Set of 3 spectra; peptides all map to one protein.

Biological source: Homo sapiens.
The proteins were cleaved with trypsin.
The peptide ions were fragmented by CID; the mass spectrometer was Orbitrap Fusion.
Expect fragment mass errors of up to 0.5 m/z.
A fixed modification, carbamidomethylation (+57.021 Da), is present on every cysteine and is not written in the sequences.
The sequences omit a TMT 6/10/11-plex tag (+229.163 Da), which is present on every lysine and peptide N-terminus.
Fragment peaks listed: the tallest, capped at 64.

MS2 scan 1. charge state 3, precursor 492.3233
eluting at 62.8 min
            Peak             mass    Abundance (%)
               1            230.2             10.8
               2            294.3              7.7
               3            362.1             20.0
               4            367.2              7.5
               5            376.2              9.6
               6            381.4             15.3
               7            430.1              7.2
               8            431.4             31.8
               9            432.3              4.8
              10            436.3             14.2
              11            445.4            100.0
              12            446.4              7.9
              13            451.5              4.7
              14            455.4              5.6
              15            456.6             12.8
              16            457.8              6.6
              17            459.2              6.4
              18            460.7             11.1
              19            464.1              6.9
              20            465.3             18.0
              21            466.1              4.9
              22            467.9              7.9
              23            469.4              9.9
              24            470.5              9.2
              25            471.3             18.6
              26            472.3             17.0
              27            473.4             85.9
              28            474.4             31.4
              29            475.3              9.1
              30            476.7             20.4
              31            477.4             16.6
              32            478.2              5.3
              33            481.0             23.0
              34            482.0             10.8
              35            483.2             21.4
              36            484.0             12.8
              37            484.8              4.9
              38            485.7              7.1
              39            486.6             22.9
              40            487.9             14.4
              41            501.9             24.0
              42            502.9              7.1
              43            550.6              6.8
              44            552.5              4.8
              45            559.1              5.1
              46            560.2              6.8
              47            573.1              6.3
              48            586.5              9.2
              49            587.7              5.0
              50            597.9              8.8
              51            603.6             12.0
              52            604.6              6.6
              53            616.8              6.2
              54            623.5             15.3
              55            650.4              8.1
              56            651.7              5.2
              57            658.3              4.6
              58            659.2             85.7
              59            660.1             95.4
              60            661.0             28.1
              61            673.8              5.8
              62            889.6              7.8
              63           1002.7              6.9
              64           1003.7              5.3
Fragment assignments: 376.2 y1 | 473.4 y2 | 586.5 y3 | 381.4 b3++ | 889.6 b4 | 1002.7 b5 | 501.9 b5++ | 550.6 b6++ | 486.6 parent-H2O+++ | 474.4 y2 isotope | 1003.7 b5 isotope
Best candidate: KSSQIPK (confident, 99%)

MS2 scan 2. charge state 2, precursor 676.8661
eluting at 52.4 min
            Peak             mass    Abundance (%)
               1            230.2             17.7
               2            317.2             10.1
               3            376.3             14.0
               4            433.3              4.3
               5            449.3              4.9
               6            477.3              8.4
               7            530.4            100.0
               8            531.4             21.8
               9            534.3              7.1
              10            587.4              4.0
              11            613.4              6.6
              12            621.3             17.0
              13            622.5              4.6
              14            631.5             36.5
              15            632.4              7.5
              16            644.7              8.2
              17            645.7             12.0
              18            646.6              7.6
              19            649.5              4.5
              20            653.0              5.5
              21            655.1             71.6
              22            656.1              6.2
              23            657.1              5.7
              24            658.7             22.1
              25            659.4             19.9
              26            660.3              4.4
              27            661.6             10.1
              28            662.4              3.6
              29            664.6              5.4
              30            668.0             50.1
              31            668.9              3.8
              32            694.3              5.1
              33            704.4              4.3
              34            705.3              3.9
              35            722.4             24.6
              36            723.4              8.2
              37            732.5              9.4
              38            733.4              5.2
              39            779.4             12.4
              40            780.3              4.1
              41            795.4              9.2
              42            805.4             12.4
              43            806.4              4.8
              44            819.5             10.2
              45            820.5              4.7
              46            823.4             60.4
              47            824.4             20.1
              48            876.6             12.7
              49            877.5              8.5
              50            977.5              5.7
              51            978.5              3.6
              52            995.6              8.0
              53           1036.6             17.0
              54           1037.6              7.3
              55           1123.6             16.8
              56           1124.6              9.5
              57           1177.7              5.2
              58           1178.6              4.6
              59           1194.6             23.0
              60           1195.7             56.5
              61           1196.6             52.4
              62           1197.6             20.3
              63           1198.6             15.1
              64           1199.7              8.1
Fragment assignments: 376.3 y1 | 433.3 y2 | 530.4 y3 | 631.5 y4 | 732.5 y5 | 819.5 y6 | 876.6 y7 | 1036.6 y8 | 317.2 b1 | 477.3 b2 | 534.3 b3 | 621.3 b4 | 722.4 b5 | 823.4 b6 | 977.5 b8 | 613.4 y4-H2O | 704.4 b5-H2O | 805.4 b6-H2O | 449.3 a2 | 694.3 a5 | 668.0 parent-H2O++ | 531.4 y3 isotope | 622.5 b4 isotope | 632.4 y4 isotope | 723.4 b5 isotope | 733.4 y5 isotope | 806.4 b6-H2O isotope | 820.5 y6 isotope | 824.4 b6 isotope | 877.5 y7 isotope | 978.5 b8 isotope | 1037.6 y8 isotope
Best candidate: SCGSTTPGK (confident, 99%)

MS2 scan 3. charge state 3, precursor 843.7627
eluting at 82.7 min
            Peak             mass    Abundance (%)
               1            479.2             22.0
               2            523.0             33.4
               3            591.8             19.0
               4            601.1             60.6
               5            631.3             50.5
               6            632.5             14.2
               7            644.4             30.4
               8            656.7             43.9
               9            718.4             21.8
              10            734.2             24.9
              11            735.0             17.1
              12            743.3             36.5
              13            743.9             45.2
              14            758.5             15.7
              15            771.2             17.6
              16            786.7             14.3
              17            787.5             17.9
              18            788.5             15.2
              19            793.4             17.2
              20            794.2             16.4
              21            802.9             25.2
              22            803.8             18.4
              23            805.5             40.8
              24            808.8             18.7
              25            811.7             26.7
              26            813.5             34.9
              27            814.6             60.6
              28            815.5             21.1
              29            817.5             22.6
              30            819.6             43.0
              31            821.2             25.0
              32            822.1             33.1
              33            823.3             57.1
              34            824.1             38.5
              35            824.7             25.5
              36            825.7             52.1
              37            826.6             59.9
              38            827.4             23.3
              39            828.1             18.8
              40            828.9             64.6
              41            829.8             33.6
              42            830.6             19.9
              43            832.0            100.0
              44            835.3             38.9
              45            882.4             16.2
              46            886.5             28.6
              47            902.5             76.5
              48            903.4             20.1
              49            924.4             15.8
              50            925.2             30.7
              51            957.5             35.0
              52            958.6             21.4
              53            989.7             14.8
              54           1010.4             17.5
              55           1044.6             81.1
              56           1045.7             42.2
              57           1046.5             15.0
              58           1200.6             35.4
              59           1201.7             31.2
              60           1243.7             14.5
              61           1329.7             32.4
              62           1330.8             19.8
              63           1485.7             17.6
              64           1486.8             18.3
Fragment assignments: 631.3 y6 | 718.4 y7 | 805.5 y8 | 902.5 y9 | 1046.5 y11 | 1200.6 y13 | 601.1 y13++ | 644.4 y14++ | 1485.7 y16 | 743.3 y16++ | 758.5 b6 | 957.5 b8 | 1044.6 b9 | 1329.7 b12 | 771.2 b15++ | 814.6 b16++ | 591.8 y13-H2O++ | 886.5 b7 or y19++ | 989.7 b20-H2O++ or y10 | 903.4 y9 isotope | 958.6 b8 isotope | 1045.7 b9 isotope | 1201.7 y13 isotope | 1330.8 b12 isotope | 1486.8 y16 isotope
Best candidate: ALSSAVQASPTSPGGSPSSPSSGQR (confident, 99%)

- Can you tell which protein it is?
  Histone-lysine N-methyltransferase 2A (KMT2A, Q03164).